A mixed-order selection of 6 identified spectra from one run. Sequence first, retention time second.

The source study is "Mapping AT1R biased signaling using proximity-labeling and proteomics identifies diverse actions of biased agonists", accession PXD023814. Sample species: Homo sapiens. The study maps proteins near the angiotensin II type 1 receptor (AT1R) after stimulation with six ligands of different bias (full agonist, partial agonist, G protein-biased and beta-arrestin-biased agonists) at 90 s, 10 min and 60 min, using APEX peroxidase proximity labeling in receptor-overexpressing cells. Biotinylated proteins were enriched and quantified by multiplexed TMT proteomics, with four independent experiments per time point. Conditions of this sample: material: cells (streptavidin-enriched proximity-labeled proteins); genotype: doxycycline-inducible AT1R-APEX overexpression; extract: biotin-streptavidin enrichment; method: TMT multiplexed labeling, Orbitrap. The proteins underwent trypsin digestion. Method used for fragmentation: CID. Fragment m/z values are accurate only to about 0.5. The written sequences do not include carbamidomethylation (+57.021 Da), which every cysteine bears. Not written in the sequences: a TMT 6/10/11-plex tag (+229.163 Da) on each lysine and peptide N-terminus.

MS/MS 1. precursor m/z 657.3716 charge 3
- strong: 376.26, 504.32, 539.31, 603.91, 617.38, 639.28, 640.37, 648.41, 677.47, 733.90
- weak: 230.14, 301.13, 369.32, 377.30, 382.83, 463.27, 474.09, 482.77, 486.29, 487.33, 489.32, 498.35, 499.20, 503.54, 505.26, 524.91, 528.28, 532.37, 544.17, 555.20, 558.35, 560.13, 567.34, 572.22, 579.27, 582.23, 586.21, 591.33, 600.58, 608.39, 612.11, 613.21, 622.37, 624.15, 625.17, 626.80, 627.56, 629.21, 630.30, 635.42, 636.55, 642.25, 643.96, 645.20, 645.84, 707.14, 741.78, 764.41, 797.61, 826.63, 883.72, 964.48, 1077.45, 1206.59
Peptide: TFTQQEIEFLQK
Estimated confidence: secure
Matched peaks: y1+ 376.26 | y1+ M+1 377.30 | y4++ 382.83 | b6++ 482.77 | y2-H2O+ 486.29 | y2-NH3+ 487.33 | y2+ 504.32 | y2+ M+1 505.26 | b7++ 539.31 | b3+ 579.27 | b8++ 603.91 | y3+ 617.38 | b9++ 677.47 | b10++ 733.90 | y4+ 764.41 | b6+ 964.48 | b7+ 1077.45 | b8+ 1206.59
RT: 65.4 min

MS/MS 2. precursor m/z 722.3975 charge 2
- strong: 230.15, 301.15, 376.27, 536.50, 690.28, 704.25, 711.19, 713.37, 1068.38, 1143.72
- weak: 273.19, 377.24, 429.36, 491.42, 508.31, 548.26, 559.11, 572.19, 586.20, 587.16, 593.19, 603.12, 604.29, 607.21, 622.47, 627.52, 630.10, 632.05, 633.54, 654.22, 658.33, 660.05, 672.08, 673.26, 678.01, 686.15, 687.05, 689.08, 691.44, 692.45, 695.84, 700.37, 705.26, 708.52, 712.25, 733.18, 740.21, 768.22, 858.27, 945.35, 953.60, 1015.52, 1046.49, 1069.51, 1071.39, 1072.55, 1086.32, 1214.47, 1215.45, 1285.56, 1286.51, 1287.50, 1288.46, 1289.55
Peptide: APTSFGYDK
Estimated confidence: secure
Matched peaks: a1+ 273.19 | b1+ 301.15 | y1+ 376.27 | y1+ M+1 377.24 | y2+ 491.42 | y8++ 572.19 | b4+ 586.20 | y3+ 654.22 | y4+ 711.19 | y4+ M+1 712.25 | precursor-H2O++ 713.37 | b5+ 733.18 | y5+ 858.27 | y6+ 945.35 | b7+ 953.60 | y7+ 1046.49 | b8+ 1068.38 | b8+ M+1 1069.51 | y8+ 1143.72
RT: 31.4 min

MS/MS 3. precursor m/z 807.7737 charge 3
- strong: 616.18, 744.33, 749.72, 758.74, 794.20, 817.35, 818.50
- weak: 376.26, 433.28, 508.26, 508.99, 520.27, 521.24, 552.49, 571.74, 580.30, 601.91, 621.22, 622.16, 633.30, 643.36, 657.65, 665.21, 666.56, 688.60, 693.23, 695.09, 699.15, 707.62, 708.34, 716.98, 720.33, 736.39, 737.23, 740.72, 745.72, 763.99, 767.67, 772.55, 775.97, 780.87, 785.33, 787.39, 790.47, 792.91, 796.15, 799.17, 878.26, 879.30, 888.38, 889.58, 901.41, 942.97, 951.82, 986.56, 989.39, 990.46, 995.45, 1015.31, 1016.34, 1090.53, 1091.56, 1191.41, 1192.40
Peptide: YLDSGIHSGATTTAPSLSGK
Estimated confidence: secure
Matched peaks: y1+ 376.26 | y2+ 433.28 | b7++ 508.26 | y3+ 520.27 | y3+ M+1 521.24 | b9++ 580.30 | b10++ 616.18 | b3+ 621.22 | y4+ 633.30 | b11++ 666.56 | b4+ 708.34 | b12++ 716.98 | y5+ 720.33 | b13-H2O++ or b13-NH3++ 758.74 | b13++ 767.67 | y14++ 772.55 | y6+ 817.35 | y6+ M+1 818.50 | b6+ 878.26 | y7+ 888.38 | y17++ 901.41 | y8+ 989.39 | y9+ 1090.53
RT: 40.2 min

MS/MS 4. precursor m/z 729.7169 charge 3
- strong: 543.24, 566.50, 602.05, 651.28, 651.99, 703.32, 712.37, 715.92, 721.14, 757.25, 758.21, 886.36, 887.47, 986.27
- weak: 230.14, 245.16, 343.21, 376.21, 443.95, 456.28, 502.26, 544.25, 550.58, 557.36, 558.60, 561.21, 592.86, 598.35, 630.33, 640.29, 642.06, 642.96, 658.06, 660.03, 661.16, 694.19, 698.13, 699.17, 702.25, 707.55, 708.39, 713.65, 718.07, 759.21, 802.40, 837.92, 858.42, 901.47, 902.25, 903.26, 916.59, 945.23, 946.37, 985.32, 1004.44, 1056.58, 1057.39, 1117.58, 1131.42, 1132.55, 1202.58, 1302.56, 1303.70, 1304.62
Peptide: TVISEGEGEAVEPVDSIAR
Estimated confidence: secure
Matched peaks: b3+ 543.24 | b3+ M+1 544.25 | b9-H2O++ 557.36 | y5+ 561.21 | b9++ 566.50 | b10-H2O++ or y11++ 592.86 | b10++ 602.05 | b4+ 630.33 | b11++ 651.28 | y6+ 660.03 | y6+ M+1 661.16 | b12++ 715.92 | y7+ 757.25 | y7+ M+1 758.21 | y8+ 886.36 | b7+ 945.23 | y9+ 985.32 | y10+ 1056.58 | b9+ 1131.42 | b10+ 1202.58
RT: 45.5 min

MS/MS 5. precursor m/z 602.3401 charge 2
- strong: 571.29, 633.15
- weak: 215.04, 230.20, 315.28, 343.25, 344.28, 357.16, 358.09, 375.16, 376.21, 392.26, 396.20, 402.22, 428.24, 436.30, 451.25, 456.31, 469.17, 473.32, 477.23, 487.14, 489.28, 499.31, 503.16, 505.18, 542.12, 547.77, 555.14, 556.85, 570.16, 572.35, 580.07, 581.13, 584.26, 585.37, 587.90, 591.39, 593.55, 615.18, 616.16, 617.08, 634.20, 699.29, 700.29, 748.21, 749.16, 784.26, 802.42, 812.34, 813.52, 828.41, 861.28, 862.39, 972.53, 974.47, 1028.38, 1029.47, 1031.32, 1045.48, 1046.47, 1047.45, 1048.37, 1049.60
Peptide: LIDQLCGR
Estimated confidence: secure
Matched peaks: a1+ 315.28 | b1+ 343.25 | a2+ 428.24 | b2+ 456.31 | y4+ 505.18 | b3+ 571.29 | b3+ M+1 572.35 | precursor-H2O++ 593.55 | y5-H2O+ 615.18 | y5-NH3+ 616.16 | y5-NH3+ M+1 617.08 | y5+ 633.15 | y5+ M+1 634.20 | b4+ 699.29 | b4+ M+1 700.29 | y6+ 748.21 | y6+ M+1 749.16 | b5+ 812.34 | b5+ M+1 813.52 | y7+ 861.28 | y7+ M+1 862.39 | b6+ 972.53 | b7+ 1029.47
RT: 36.4 min

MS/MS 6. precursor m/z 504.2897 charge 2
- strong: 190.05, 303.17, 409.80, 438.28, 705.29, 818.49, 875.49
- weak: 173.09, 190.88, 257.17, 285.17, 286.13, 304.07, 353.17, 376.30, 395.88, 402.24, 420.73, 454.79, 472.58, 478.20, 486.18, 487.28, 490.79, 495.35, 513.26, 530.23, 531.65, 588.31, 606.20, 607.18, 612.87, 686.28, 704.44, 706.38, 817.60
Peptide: TFQVLGN
Estimated confidence: secure
Matched peaks: y2-NH3+ 173.09 | y2+ 190.05 | y3-NH3+ 286.13 | y3+ or a1+ 303.17 | y4+ 402.24 | b2+ 478.20 | precursor-H2O++ 495.35 | b3+ 606.20 | b3+ M+1 607.18 | b4+ 705.29 | b4+ M+1 706.38 | b5+ 818.49 | b6+ 875.49
RT: 41.1 min